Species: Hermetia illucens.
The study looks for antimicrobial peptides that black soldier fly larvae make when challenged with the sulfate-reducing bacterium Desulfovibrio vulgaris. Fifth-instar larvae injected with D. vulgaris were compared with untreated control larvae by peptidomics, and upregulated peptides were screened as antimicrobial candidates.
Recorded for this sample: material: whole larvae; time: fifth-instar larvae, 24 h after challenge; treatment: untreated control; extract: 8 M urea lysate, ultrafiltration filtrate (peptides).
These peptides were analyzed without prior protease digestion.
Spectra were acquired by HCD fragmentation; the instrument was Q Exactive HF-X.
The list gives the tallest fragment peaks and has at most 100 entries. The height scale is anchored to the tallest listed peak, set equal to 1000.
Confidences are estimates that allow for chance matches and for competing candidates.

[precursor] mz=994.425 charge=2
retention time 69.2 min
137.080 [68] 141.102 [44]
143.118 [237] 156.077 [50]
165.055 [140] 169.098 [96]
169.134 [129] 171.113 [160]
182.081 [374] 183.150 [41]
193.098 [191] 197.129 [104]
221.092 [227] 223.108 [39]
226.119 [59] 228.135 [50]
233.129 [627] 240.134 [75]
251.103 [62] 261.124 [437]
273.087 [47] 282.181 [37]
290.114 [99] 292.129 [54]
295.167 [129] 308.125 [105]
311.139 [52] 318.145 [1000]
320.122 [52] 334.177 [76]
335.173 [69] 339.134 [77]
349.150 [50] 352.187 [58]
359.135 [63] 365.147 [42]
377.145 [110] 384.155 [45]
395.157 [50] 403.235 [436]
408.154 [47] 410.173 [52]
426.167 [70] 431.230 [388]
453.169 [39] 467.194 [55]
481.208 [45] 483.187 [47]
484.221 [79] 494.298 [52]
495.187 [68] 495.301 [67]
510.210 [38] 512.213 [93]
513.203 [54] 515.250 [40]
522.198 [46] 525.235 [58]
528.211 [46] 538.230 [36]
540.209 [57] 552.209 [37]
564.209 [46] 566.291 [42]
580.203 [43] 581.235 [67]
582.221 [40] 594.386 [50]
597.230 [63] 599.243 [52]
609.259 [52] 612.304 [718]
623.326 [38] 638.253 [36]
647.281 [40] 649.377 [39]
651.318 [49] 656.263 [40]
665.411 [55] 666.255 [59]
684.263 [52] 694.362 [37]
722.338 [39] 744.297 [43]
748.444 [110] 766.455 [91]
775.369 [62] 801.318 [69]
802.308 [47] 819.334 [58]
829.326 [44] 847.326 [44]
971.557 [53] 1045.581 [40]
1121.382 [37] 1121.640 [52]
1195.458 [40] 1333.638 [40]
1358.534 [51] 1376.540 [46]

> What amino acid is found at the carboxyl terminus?
Tyrosine, Y.

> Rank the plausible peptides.
GYSSYGSYGYAGYPYGLY (99%)

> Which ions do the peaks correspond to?
y1+	182.081
a2+	193.098
b2+	221.092
b3-H2O+	290.114
internal GYA	292.129
y2+	295.167
b3+	308.125
internal GYP	318.145
y3-H2O+	334.177
internal GYAG	349.150
y3+	352.187
internal GSYG	365.147
b4-H2O+	377.145
internal YGY	384.155
b4+	395.157
internal PYGL	431.230
internal GYPY	481.208
y4+	515.250
b5-H2O+	540.209
b6-H2O+	597.230
y5+	612.304
b7-H2O+	684.263
y6+	775.369
b8-H2O+	847.326
b13-H2O+	1358.534
b13+	1376.540

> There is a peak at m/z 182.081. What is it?
That's y1+ at m/z 182.081, in other words the last residue (Y), charge 1+.

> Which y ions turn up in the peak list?
y1, y2, y3, y4, y5 and y6.

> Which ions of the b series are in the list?
b2, b3, b4 and b13.